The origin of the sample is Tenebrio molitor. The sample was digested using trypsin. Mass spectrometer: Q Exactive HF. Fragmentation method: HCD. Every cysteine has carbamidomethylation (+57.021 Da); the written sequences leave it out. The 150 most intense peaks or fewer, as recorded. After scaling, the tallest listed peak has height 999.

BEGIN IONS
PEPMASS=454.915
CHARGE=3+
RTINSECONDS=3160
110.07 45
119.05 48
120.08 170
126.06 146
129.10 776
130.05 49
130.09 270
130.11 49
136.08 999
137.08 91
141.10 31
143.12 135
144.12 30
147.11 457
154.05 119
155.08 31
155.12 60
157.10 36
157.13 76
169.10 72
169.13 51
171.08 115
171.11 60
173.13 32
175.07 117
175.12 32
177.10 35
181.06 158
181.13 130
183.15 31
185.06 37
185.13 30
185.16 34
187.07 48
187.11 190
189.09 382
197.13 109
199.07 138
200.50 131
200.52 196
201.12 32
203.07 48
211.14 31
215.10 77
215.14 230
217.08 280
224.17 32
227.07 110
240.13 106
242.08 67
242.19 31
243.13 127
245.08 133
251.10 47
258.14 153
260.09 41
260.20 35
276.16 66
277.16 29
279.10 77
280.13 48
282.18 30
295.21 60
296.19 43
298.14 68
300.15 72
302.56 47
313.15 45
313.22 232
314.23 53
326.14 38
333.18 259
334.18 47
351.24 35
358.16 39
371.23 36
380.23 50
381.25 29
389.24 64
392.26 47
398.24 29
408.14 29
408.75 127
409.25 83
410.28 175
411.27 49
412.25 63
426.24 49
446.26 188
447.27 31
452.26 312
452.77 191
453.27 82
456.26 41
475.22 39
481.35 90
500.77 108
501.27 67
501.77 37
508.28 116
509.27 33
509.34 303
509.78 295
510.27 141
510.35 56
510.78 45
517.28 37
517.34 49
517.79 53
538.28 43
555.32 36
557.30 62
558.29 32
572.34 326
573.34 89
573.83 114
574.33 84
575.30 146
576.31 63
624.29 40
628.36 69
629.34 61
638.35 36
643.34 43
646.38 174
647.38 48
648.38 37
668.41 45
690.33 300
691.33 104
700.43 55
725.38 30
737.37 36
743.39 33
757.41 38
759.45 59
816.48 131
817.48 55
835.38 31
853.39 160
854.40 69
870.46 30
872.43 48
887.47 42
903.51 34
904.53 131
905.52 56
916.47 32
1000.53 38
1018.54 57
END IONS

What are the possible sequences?
SELEGFKPTNLK [98%]

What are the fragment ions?
120.08  imm F
129.10  y1-18
130.09  y1-17
130.11  y1-18 isotope
147.11  y1
189.09  a2
199.07  b2-18
217.08  b2
260.20  y2
300.15  internal-LEG
426.24  internal-PTNL
508.28  y9-18^2+
517.28  y9^2+
555.32  y5-17
572.34  y5
573.34  y5 isotope
573.83  y10^2+
629.34  y11-18^2+
638.35  y11^2+
700.43  y6
904.53  y8
Likely co-fragmented peptide: KLAPVYDELGEK (3+), giving b2 242.19, y2 276.16, b3 313.22, y3 333.18, b4 410.28, y4 446.26, b5 509.34, y5 575.30, y6 690.33, y7 853.39